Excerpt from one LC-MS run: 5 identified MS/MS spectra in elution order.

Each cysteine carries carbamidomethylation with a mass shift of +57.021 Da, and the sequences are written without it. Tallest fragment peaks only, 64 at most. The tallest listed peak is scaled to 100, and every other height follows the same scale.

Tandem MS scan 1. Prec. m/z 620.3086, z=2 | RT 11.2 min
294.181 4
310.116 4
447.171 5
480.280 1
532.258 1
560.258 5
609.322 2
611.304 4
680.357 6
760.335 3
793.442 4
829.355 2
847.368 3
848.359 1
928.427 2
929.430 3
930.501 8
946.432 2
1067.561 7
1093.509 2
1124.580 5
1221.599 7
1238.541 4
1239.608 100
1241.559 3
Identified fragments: 294.181 y2, 310.116 b3, 447.171 b4, 480.280 y4, 532.258 a5, 560.258 b5, 609.322 y5, 611.304 prec-H2O^2+, 680.357 y6, 760.335 b7, 793.442 y7, 829.355 b8-H2O, 847.368 b8, 928.427 b9-H2O, 930.501 y8, 946.432 b9, 1067.561 y9, 1093.509 b10, 1124.580 y10, 1239.608 prec
Peptide matches:
1. DGHHIAESVFK, 0.99

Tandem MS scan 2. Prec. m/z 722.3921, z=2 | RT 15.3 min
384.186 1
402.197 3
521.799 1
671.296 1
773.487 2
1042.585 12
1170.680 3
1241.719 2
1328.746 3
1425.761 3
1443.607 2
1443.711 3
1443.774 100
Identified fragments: 384.186 b4-H2O, 402.197 b4, 521.799 y10^2+, 671.296 b7, 773.487 y7, 1042.585 y10, 1170.680 y11, 1241.719 y12, 1328.746 y13, 1443.774 prec
Peptide matches:
1. DSAKPGDTITLGIR, 0.90

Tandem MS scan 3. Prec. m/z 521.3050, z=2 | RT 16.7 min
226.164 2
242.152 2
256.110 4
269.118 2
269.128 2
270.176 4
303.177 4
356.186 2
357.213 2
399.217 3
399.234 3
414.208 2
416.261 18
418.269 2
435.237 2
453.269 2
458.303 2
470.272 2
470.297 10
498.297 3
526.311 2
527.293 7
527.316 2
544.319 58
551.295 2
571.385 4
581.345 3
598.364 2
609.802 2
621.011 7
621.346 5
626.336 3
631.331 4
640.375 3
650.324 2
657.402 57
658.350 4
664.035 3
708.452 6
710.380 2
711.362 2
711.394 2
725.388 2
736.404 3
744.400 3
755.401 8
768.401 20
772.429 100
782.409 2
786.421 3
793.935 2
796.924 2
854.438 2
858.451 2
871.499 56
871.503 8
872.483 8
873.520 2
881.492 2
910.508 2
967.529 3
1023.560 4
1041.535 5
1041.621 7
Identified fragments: 242.152 internal-IQ, 303.177 y2, 399.234 y3-NH3, 416.261 y3, 526.311 y4-H2O, 527.293 y4-NH3, 544.319 y4, 640.375 y5-NH3, 657.402 y5, 755.401 y6-NH3, 772.429 y6, 871.499 y7
Peptide matches:
1. GIVDIQLQR, 0.99

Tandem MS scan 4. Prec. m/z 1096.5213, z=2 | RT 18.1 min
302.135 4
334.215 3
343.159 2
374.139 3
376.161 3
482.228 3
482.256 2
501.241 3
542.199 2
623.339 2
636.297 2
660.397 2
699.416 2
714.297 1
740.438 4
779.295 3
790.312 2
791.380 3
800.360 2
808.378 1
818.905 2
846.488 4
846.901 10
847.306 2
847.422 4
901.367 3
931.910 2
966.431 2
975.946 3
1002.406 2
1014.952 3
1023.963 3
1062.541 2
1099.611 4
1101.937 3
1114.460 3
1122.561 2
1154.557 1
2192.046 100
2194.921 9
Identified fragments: 482.228 b4-H2O, 636.297 b6-H2O, 660.397 y6, 846.488 y8, 846.901 y17^2+, 901.367 b8, 975.946 y19^2+, 1002.406 b9, 1023.963 y20-NH3^2+
Peptide matches:
1. QLEEGPCSTGATDVSDVLSVK, 0.90

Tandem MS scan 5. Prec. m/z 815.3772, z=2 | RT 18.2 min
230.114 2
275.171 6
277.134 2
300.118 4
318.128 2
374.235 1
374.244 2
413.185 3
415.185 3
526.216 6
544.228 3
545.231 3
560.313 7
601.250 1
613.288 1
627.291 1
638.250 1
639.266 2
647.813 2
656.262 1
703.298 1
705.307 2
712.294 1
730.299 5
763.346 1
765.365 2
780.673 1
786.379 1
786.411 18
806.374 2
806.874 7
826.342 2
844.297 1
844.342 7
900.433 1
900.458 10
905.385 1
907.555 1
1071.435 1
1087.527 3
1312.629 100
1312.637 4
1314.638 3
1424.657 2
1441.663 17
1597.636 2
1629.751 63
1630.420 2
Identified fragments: 275.171 y3, 300.118 b3-H2O, 318.128 b3, 374.244 y4, 415.185 b4, 526.216 b5-H2O, 544.228 b5, 560.313 y5, 647.813 y11-H2O^2+, 712.294 b6-H2O, 730.299 b6, 786.411 y7, 806.374 prec-H2O^2+, 806.874 prec-NH3^2+, 826.342 b7-H2O, 844.342 b7, 900.458 y8, 1312.629 y11, 1424.657 y12-NH3, 1441.663 y12, 1629.751 prec
Peptide matches:
1. TSEPEWNPEWVAGK, 0.99

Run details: Sampled organism(s): Akkermansia muciniphila ATCC BAA-835. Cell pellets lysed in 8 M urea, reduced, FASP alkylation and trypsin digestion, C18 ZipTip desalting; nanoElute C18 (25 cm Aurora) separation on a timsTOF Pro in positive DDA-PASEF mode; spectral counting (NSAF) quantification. Digestion enzyme: trypsin. Spectra from timsTOF Pro.